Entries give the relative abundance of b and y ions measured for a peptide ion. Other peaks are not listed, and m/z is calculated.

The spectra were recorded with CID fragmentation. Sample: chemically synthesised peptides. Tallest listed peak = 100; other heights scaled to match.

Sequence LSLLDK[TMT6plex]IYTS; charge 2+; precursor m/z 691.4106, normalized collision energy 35
207.098 3 y2
314.207 5 b3
370.161 18 y3
427.292 9 b4
450.292 11 b6^2
483.245 8 y4
506.834 24 b7^2
534.811 9 y7^2
542.318 8 b5
588.365 98 b8^2
591.353 16 y8^2
634.869 9 y9^2
638.889 72 b9^2
840.503 14 y5
899.576 38 b6
955.530 27 y6
1012.660 100 b7
1068.614 7 y7
1175.724 20 b8
1181.698 2 y8

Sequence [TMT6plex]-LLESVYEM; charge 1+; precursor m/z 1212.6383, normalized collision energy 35
343.254 2 b1
456.338 7 b2
585.381 28 b3
672.413 32 b4
757.307 1 y6
771.481 58 b5
870.391 4 y7
934.545 62 b6
1063.587 100 b7

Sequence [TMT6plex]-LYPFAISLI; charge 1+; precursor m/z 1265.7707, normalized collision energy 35
506.318 30 b2
516.339 2 y5
603.370 1 b3
750.439 19 b4
760.460 16 y7
821.476 80 b5
923.524 21 y8
934.560 100 b6
1021.592 60 b7
1134.676 59 b8

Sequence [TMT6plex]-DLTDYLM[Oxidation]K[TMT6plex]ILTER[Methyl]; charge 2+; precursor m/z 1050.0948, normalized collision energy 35
318.177 1 y2
345.197 9 b1
419.225 3 y3
458.281 5 b2
532.309 5 y4
559.329 5 b3
645.393 5 y5
674.356 76 b4
713.420 27 y9^2
727.902 2 b8^2
770.934 1 y10^2
784.444 3 b9^2
821.458 5 y11^2
837.419 11 b5
840.986 11 b10^2
878.000 100 y12^2
891.510 3 b11^2
950.503 14 b6
956.031 8 b12^2
1002.651 21 y6
1097.539 3 b7
1149.686 4 y7
1262.770 3 y8
1425.834 33 y9
1454.797 3 b8
1540.861 3 y10
1567.881 4 b9
1641.908 3 y11
1680.965 4 b10
1754.992 4 y12
1911.055 10 b12